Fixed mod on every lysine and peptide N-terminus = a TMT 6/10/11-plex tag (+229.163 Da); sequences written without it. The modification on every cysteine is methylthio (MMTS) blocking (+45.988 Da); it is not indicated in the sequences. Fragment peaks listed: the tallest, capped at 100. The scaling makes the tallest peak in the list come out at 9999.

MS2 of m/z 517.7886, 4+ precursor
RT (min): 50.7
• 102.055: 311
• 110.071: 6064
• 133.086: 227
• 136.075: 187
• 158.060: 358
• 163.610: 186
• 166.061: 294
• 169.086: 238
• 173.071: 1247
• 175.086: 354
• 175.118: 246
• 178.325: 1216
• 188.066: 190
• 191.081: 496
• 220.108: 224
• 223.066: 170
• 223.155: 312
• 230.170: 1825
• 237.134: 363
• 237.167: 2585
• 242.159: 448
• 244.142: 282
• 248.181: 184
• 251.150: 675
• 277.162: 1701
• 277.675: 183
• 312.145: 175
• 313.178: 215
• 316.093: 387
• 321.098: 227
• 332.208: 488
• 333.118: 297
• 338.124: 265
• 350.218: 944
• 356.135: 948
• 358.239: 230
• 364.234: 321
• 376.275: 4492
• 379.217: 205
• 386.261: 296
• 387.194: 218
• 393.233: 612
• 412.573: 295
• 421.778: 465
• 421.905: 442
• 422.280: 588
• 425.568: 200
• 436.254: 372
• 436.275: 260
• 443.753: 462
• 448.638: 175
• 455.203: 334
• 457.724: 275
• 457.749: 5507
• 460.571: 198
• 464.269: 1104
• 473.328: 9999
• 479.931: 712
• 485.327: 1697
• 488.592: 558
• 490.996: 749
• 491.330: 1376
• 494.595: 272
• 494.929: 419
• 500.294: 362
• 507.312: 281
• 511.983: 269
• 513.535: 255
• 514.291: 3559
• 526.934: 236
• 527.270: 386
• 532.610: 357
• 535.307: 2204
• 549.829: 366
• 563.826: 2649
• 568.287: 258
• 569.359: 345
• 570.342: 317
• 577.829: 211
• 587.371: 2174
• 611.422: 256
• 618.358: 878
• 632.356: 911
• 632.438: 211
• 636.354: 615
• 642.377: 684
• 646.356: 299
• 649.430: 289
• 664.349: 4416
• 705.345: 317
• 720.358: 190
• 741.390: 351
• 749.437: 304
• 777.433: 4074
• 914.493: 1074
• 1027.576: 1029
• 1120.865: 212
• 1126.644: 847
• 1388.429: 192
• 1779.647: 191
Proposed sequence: YAAELHLVHW[Dioxidation]NPK
Estimated confidence: very likely
Monoisotopic mass: 2067.1307 Da; Error: -2.6 ppm; Share of listed intensity explained: 73%; Backbone bonds with an ion: 12 of 12; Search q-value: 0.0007; Source protein: Carbonic anhydrase 3 (Ca3, P16015); Position in protein: 114-126
Interpreted peaks:
m/z 102.055: immonium E
m/z 110.071: immonium H
m/z 136.075: immonium Y
m/z 223.155: int(LH-CO)
m/z 230.170: whole tag
m/z 237.134: int(VH)
m/z 237.167: y2++
m/z 251.150: int(LH)
m/z 333.118: int(W[Dioxidation]N)
m/z 350.218: int(HLV)
m/z 356.135: int(HW[Dioxidation])
m/z 364.234: int(LHL)
m/z 376.275: y1
m/z 393.233: b1
m/z 421.905: b9+++
m/z 436.275: a2
m/z 455.203: int(VHW[Dioxidation])
m/z 457.749: b6++
m/z 464.269: b2
m/z 473.328: y2
m/z 494.595: b10+++
m/z 494.929: b10+++ M+1
m/z 507.312: a3
m/z 513.535: precursor-NH3++++
m/z 514.291: b7++
m/z 532.610: b11+++
m/z 535.307: b3
m/z 563.826: b8++
m/z 568.287: int(LVHW[Dioxidation])
m/z 569.359: y3-H2O
m/z 570.342: y3-NH3
m/z 577.829: y7++
m/z 587.371: y3
m/z 632.356: b9++
m/z 636.354: a4
m/z 646.356: y8++
m/z 664.349: b4
m/z 741.390: b10++
m/z 749.437: a5
m/z 777.433: b5
m/z 914.493: b6
m/z 1027.576: b7
m/z 1126.644: b8

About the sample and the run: The material is from Mus musculus. Sample details: strain: C57BL/6J; material: quadriceps muscle; extract: TiO2 phosphopeptide enrichment (acetyl-lysine flow-through); sex: female; mixed groups: young, aged, aged + Corylin, pooled reference. Digestion protease: trypsin. The mass spectrometer used for acquisition was Orbitrap Fusion Lumos.